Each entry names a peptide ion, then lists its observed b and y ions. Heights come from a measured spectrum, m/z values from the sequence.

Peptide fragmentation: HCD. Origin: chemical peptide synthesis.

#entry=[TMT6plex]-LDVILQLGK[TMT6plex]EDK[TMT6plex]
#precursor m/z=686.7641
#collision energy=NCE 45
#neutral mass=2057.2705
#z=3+
        MZ     I(rel) assignment
================================
  343.2543        150         b1
  376.2757        380         y1
  458.2812        999         b2
  489.3052         10       y4^2
  491.3027        100         y2
  517.8160         30       y5^2
  557.3496        460         b3
  574.3580         30       y6^2
  620.3453         80         y3
  638.3873         20       y7^2
  670.4337        300         b4
  694.9293         30       y8^2
  751.4713         10       y9^2
  783.5178        140         b5
  842.0083         10      b11^2
  911.5764         90         b6
  977.6031         10         y4
 1024.6604         20         b7
 1034.6246         60         y5
 1081.6819         10         b8
 1147.7087         30         y6
 1275.7672         10         y7
 1388.8513         20         y8
//

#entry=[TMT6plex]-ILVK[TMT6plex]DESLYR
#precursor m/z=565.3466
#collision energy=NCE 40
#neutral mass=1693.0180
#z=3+
        MZ     I(rel) assignment
================================
  175.1190        999         y1
  338.1823        100         y2
  343.2543        450         b1
  451.2664         50         y3
  456.3383        290         b2
  456.8360        110       b4^2
  514.3494        559       b5^2
  538.2984        290         y4
  555.4067        150         b3
  570.3165         70       y7^2
  578.8707        380       b6^2
  619.8508        100       y8^2
  622.3867        549       b7^2
  667.3409        460         y5
  676.3928        270       y9^2
  678.9288        150       b8^2
  760.4604        120       b9^2
  782.3679         90         y6
 1139.6259         30         y7
 1238.6942         20         y8
 1351.7783         20         y9
//

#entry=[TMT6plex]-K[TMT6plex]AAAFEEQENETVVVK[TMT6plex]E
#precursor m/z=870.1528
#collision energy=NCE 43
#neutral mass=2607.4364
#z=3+
        MZ     I(rel) assignment
================================
  148.0604         10         y1
  294.2177        160       b1^2
  329.7362        280       b2^2
  365.2548        879       b3^2
  400.7733        979       b4^2
  474.3076        619       b5^2
  505.3183        909         y2
  538.8289        999       b6^2
  587.4281        440         b1
  603.3502        669       b7^2
  604.3867        679         y3
  658.4652        220         b2
  667.3795        330       b8^2
  703.4551        509         y4
  729.5023        310         b3
  731.9008        190       b9^2
  766.9039         20      y11^2
  788.9222         90      b10^2
  800.5394        310         b4
  802.5236        200         y5
  853.4435         40      b11^2
  903.5712        120         y6
  947.6078        150         b5
 1032.6139         40         y7
 1076.6505        160         b6
 1146.6567         30         y8
 1205.6930        130         b7
 1275.6993         10         y9
 1333.7516         40         b8
 1462.7942         10         b9
//